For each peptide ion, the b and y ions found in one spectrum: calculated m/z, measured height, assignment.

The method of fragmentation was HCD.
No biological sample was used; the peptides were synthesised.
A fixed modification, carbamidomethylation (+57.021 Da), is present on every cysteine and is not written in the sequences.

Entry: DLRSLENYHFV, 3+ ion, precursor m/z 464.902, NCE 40
mz 118.0863 intens 12 [y(1)+]
mz 193.1133 intens 5 [b(3)++]
mz 229.1183 intens 23 [b(2)+]
mz 236.6293 intens 4 [b(4)++]
mz 265.1547 intens 23 [y(2)+]
mz 385.2194 intens 76 [b(3)+]
mz 402.2136 intens 54 [y(3)+]
mz 472.2514 intens 100 [b(4)+]
mz 496.2458 intens 2 [b(8)++]
mz 565.2769 intens 11 [y(4)+]
mz 582.7935 intens 2 [y(9)++]
mz 585.3355 intens 69 [b(5)+]
mz 679.3198 intens 10 [y(5)+]
mz 714.3781 intens 21 [b(6)+]
mz 808.3624 intens 3 [y(6)+]
mz 828.4210 intens 6 [b(7)+]
mz 991.4843 intens 4 [b(8)+]

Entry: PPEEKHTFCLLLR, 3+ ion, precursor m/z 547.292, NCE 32
mz 175.1190 intens 25 [y(1)+]
mz 288.2030 intens 6 [y(2)+]
mz 401.2871 intens 9 [y(3)+]
mz 410.2034 intens 9 [b(7)++]
mz 453.1980 intens 4 [b(4)+]
mz 483.7376 intens 8 [b(8)++]
mz 514.3712 intens 15 [y(4)+]
mz 530.2921 intens 7 [y(8)++]
mz 563.7529 intens 4 [b(9)++]
mz 581.2930 intens 11 [b(5)+]
mz 594.3395 intens 8 [y(9)++]
mz 620.2950 intens 5 [b(10)++]
mz 658.8608 intens 13 [y(10)++]
mz 674.4018 intens 43 [y(5)+]
mz 723.3821 intens 14 [y(11)++]
mz 771.9085 intens 100 [y(12)++]
mz 821.4702 intens 34 [y(6)+]
mz 922.5179 intens 30 [y(7)+]
mz 1059.5768 intens 24 [y(8)+]

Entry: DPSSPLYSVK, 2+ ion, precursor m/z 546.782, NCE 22
mz 147.1128 intens 8 [y(1)+]
mz 213.0870 intens 45 [b(2)+]
mz 246.1812 intens 3 [y(2)+]
mz 300.1190 intens 30 [b(3)+]
mz 333.2133 intens 16 [y(3)+]
mz 353.7103 intens 26 [y(6)++]
mz 387.1510 intens 27 [b(4)+]
mz 397.2263 intens 2 [y(7)++]
mz 440.7424 intens 7 [y(8)++]
mz 489.2687 intens 50 [y(9)++]
mz 496.2766 intens 9 [y(4)+]
mz 597.2878 intens 3 [b(6)+]
mz 609.3607 intens 4 [y(5)+]
mz 706.4134 intens 100 [y(6)+]
mz 760.3512 intens 5 [b(7)+]
mz 793.4454 intens 41 [y(7)+]
mz 847.3832 intens 1 [b(8)+]
mz 880.4775 intens 52 [y(8)+]
mz 946.4517 intens 2 [b(9)+]

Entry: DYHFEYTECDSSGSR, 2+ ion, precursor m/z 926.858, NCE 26
mz 319.1725 intens 4 [y(3)+]
mz 406.2045 intens 3 [y(4)+]
mz 416.1565 intens 73 [b(3)+]
mz 493.2365 intens 19 [y(5)+]
mz 563.2249 intens 25 [b(4)+]
mz 608.2634 intens 3 [y(6)+]
mz 692.2675 intens 30 [b(5)+]
mz 768.2941 intens 14 [y(7)+]
mz 787.8124 intens 100 [y(13)++]
mz 855.3308 intens 13 [b(6)+]
mz 869.3441 intens 31 [y(14)++]
mz 897.3367 intens 12 [y(8)+]
mz 956.3785 intens 5 [b(7)+]
mz 998.3843 intens 31 [y(9)+]
mz 1085.4210 intens 6 [b(8)+]
mz 1161.4478 intens 48 [y(10)+]
mz 1290.4902 intens 56 [y(11)+]
mz 1360.4786 intens 8 [b(10)+]
mz 1437.5587 intens 72 [y(12)+]
mz 1534.5427 intens 2 [b(12)+]
mz 1574.6176 intens 3 [y(13)+]

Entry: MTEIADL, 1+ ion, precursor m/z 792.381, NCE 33
mz 233.0954 intens 30 [b(2)+]
mz 247.1288 intens 17 [y(2)+]
mz 318.1660 intens 4 [y(3)+]
mz 362.1380 intens 100 [b(3)+]
mz 431.2500 intens 6 [y(4)+]
mz 475.2221 intens 17 [b(4)+]
mz 546.2592 intens 5 [b(5)+]
mz 661.2861 intens 5 [b(6)+]

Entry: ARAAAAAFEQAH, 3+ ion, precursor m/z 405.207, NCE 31
mz 156.0768 intens 75 [y(1)+]
mz 221.1321 intens 1 [b(5)++]
mz 227.1139 intens 35 [y(2)+]
mz 228.1455 intens 3 [b(2)+]
mz 256.6506 intens 3 [b(6)++]
mz 299.1826 intens 3 [b(3)+]
mz 316.1454 intens 12 [y(5)++]
mz 355.1725 intens 15 [y(3)+]
mz 370.2197 intens 13 [b(4)+]
mz 441.2568 intens 54 [b(5)+]
mz 484.2150 intens 37 [y(4)+]
mz 512.2939 intens 100 [b(6)+]
mz 583.3311 intens 69 [b(7)+]
mz 631.2834 intens 26 [y(5)+]
mz 730.3995 intens 5 [b(8)+]

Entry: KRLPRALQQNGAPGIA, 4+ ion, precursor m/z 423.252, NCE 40
mz 203.1390 intens 5 [y(2)+]
mz 285.2033 intens 5 [b(2)+]
mz 321.8785 intens 2 [b(8)+++]
mz 326.2243 intens 3 [b(5)++]
mz 357.2133 intens 8 [y(4)+]
mz 361.7428 intens 2 [b(6)++]
mz 364.5647 intens 2 [b(9)+++]
mz 398.2874 intens 2 [b(3)+]
mz 402.5790 intens 6 [b(10)+++]
mz 418.2849 intens 8 [b(7)++]
mz 421.5862 intens 25 [b(11)+++]
mz 482.3141 intens 33 [b(8)++]
mz 485.2718 intens 2 [y(6)+]
mz 546.3434 intens 29 [b(9)++]
mz 603.3649 intens 14 [b(10)++]
mz 631.8757 intens 100 [b(11)++]
mz 667.3942 intens 57 [b(12)++]
mz 715.9206 intens 5 [b(13)++]
mz 744.4313 intens 29 [b(14)++]

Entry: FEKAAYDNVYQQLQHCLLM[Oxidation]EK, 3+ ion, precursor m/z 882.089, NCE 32
mz 147.1128 intens 59 [y(1)+]
mz 276.1554 intens 23 [y(2)+]
mz 277.1183 intens 50 [b(2)+]
mz 405.2133 intens 18 [b(3)+]
mz 423.1908 intens 50 [y(3)+]
mz 470.2140 intens 14 [b(8)++]
mz 476.2504 intens 100 [b(4)+]
mz 536.2748 intens 32 [y(4)+]
mz 547.2875 intens 32 [b(5)+]
mz 665.3091 intens 14 [b(11)++]
mz 710.3508 intens 14 [b(6)+]
mz 803.8895 intens 32 [y(12)++]
mz 809.3896 intens 73 [y(6)+]
mz 910.4451 intens 32 [y(14)++]
mz 939.4207 intens 27 [b(8)+]
mz 946.4485 intens 68 [y(7)+]
mz 967.9586 intens 36 [y(15)++]
mz 1038.4891 intens 45 [b(9)+]
mz 1049.4902 intens 55 [y(16)++]
mz 1074.5071 intens 27 [y(8)+]
mz 1085.0088 intens 55 [y(17)++]
mz 1120.5273 intens 50 [y(18)++]
mz 1184.5748 intens 27 [y(19)++]
mz 1185.0563 intens 18 [b(19)++]
mz 1187.5912 intens 27 [y(9)+]
mz 1315.6497 intens 23 [y(10)+]
mz 1329.6110 intens 14 [b(11)+]
mz 1443.7083 intens 23 [y(11)+]
mz 1606.7716 intens 23 [y(12)+]

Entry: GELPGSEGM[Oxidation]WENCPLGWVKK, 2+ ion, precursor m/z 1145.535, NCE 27
mz 187.0713 intens 7 [b(2)+]
mz 275.2078 intens 8 [y(2)+]
mz 300.1554 intens 3 [b(3)+]
mz 374.2762 intens 7 [y(3)+]
mz 560.3555 intens 3 [y(4)+]
mz 617.3770 intens 8 [y(5)+]
mz 670.3043 intens 4 [b(7)+]
mz 810.8867 intens 1 [y(13)++]
mz 827.5138 intens 11 [y(7)+]
mz 874.3611 intens 3 [b(9)+]
mz 918.9240 intens 3 [y(15)++]
mz 995.9611 intens 100 [y(17)++]
mz 1052.5032 intens 18 [y(18)++]
mz 1101.5874 intens 8 [y(9)+]
mz 1189.4830 intens 3 [b(11)+]
mz 1230.6300 intens 7 [y(10)+]
mz 1416.7092 intens 7 [y(11)+]
mz 1463.5566 intens 1 [b(13)+]
mz 1620.7661 intens 7 [y(13)+]
mz 1749.8087 intens 3 [y(14)+]
mz 1990.9150 intens 3 [y(17)+]